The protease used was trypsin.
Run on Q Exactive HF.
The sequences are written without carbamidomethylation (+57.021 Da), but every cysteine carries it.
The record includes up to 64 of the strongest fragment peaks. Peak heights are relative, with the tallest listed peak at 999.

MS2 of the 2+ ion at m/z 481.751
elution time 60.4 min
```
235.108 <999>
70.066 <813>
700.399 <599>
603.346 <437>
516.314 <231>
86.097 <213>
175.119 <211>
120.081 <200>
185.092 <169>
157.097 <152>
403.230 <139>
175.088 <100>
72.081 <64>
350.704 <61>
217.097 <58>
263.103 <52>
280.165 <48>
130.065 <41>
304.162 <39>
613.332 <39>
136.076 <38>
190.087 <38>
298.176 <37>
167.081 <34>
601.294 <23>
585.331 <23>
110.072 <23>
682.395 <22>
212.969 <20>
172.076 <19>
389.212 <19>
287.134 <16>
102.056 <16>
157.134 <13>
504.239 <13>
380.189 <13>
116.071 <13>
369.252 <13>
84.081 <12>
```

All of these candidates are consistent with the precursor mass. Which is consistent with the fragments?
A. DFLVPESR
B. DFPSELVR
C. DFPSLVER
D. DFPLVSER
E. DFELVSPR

DFPSLVER, choice C. Match counts for b and y ions: 4 for A, 6 for B, 8 for C, 6 for D and 4 for E.

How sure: 99%
Marked peaks: 70.066 imm P; 72.081 imm V; 86.097 imm L/I; 102.056 imm E; 120.081 imm F; 157.097 internal-PS-CO; 167.081 internal-PS-H2O; 175.119 y1; 185.092 internal-PS; 235.108 a2; 263.103 b2; 280.165 internal-PSL-H2O; 287.134 y2-NH3; 298.176 internal-PSL; 304.162 y2; 350.704 y6^2+; 403.230 y3; 516.314 y4; 585.331 y5-H2O; 603.346 y5; 682.395 y6-H2O; 700.399 y6